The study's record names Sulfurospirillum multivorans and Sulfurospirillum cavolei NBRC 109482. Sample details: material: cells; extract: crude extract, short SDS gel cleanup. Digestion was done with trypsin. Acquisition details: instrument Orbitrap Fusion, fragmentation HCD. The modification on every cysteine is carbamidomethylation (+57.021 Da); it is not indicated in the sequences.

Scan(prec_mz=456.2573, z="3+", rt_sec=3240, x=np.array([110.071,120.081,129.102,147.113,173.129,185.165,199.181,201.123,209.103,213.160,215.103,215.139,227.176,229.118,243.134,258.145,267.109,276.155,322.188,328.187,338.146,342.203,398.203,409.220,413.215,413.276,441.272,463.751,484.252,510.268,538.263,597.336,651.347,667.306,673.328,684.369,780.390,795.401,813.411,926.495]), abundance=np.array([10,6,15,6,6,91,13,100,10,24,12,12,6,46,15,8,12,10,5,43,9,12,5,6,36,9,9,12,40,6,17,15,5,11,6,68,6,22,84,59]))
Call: IVDIIESIAHEK
Match confidence: near certain
Also possible: nothing close
Mods: none
Chemical formula: C61H103N15O20
Theoretical neutral mass: 1365.7504 Da
Matched intensity: 93%
Bonds covered: 10 of 11
Protein: Transcription termination/antitermination protein NusA (nusA, A0AA86DXB4)
Location: 4-15
Species: Sulfurospirillum multivorans
Marked peaks: 110.071 -> immonium H | 129.102 -> y1-H2O+ | 147.113 -> y1+ | 173.129 -> internal-SI-CO | 185.165 -> a2+ | 199.181 -> internal-II-CO | 201.123 -> internal-SI | 209.103 -> internal-AH | 213.160 -> b2+ | 215.103 -> internal-VD | 215.139 -> internal-IE-CO | 227.176 -> internal-II | 229.118 -> internal-DI | 243.134 -> internal-IE | 258.145 -> y2-H2O+ | 267.109 -> internal-HE | 276.155 -> y2+ | 322.188 -> internal-IAH | 328.187 -> b3+ | 338.146 -> internal-AHE | 342.203 -> internal-DII | 398.203 -> y7-H2O++ | 409.220 -> internal-SIAH | 413.215 -> y3+ | 413.276 -> a4+ | 441.272 -> b4+ | 463.751 -> y8++ | 484.252 -> y4+ | 597.336 -> y5+ | 684.369 -> y6+ | 795.401 -> y7-H2O+ | 813.411 -> y7+ | 926.495 -> y8+